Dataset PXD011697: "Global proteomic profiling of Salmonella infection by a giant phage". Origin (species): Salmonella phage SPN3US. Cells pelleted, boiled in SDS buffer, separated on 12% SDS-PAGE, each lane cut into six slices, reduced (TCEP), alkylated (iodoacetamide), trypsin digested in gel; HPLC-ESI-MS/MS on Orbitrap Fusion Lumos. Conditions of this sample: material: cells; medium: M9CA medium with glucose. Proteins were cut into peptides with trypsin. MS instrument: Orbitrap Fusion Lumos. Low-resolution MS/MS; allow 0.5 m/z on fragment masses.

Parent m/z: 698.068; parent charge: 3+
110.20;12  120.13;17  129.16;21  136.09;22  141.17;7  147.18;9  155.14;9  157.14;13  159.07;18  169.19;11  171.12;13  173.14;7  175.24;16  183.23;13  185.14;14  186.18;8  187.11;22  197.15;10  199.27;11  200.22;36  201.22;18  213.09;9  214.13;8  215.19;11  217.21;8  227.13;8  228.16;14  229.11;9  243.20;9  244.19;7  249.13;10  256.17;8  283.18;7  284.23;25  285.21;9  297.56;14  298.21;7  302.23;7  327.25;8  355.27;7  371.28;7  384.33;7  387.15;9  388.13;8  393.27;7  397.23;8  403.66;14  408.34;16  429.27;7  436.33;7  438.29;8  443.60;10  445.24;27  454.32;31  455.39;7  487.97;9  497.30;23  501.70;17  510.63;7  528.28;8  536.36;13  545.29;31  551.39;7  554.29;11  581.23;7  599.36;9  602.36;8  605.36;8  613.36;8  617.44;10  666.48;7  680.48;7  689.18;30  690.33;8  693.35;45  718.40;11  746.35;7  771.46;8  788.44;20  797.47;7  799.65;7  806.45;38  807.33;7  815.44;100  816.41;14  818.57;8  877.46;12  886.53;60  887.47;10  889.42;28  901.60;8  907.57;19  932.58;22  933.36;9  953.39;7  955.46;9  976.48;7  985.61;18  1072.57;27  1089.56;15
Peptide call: HM[Oxidation]VLPVLTLSVAPTTEVIR, confident
Molecular formula: C94H162N24O27S
Share of listed intensity explained: 40%
Cleavages seen: 13 of 18
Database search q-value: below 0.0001
Peak annotations: {"157.14": "y1-H2O", "175.24": "y1", "249.13": "b4++", "384.33": "b3", "387.15": "y3", "408.34": "y7++", "454.32": "b8++", "497.30": "b4", "545.29": "b10-H2O++", "554.29": "b10++", "599.36": "y5-H2O", "617.44": "y5", "693.35": "b6", "718.40": "y6", "788.44": "b7-H2O", "797.47": "y7-H2O", "806.45": "b7", "807.33": "b7 isotope", "815.44": "y7", "816.41": "y7 isotope", "886.53": "y8", "887.47": "y8 isotope", "907.57": "b8", "985.61": "y9", "1072.57": "y10"}